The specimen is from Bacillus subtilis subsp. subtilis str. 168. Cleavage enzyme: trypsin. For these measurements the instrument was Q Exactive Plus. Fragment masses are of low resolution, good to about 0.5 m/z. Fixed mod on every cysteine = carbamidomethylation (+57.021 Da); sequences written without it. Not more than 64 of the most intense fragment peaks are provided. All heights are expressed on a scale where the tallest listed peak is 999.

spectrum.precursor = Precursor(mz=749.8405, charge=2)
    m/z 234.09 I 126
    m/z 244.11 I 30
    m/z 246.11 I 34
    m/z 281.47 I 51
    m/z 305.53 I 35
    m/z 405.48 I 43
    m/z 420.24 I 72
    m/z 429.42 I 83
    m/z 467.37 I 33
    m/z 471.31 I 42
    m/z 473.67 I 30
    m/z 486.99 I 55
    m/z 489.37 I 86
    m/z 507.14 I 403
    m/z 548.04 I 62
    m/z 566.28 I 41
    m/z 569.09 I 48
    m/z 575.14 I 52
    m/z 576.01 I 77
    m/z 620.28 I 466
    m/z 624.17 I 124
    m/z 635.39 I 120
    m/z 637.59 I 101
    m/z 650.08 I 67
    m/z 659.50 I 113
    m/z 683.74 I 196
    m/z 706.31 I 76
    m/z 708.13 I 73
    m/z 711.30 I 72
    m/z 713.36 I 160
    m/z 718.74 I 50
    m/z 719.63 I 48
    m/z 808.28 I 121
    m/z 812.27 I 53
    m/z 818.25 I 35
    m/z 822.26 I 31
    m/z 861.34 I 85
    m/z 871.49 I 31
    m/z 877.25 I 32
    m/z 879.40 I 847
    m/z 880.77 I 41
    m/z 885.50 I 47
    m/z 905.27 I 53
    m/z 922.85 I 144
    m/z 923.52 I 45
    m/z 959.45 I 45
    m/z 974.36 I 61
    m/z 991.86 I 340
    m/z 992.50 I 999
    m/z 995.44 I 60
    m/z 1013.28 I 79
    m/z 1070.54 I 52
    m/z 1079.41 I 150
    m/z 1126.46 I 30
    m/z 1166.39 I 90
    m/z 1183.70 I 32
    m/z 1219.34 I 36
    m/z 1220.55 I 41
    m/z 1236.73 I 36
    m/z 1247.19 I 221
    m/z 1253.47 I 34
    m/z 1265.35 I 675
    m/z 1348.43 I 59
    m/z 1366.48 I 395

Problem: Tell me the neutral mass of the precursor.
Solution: It comes to 1497.666 Da, via (m/z − 1.00728) × 2.

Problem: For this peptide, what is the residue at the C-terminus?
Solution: N = asparagine.

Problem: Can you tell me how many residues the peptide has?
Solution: 14 amino acid residues.

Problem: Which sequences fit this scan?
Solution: IGEEFDGMISSVTN
Reliability: 0.99

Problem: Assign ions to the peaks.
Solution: [(992.50, "b9"), (879.40, "b8"), (1265.35, "b12"), (620.28, "y6"), (507.14, "y5"), (1366.48, "b13"), (1079.41, "b10"), (234.09, "y2"), (808.28, "y8"), (1166.39, "b11"), (861.34, "b8-H2O"), (429.42, "b4"), (576.01, "b5"), (420.24, "y4"), (974.36, "b9-H2O"), (1348.43, "b13-H2O"), (905.27, "y9-H2O"), (1070.54, "y10"), (923.52, "y9")]

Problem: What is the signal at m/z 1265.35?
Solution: m/z 1265.35 is labelled b12, which refers to the first 12 residues (IGEEFDGMISSV), charge 1+.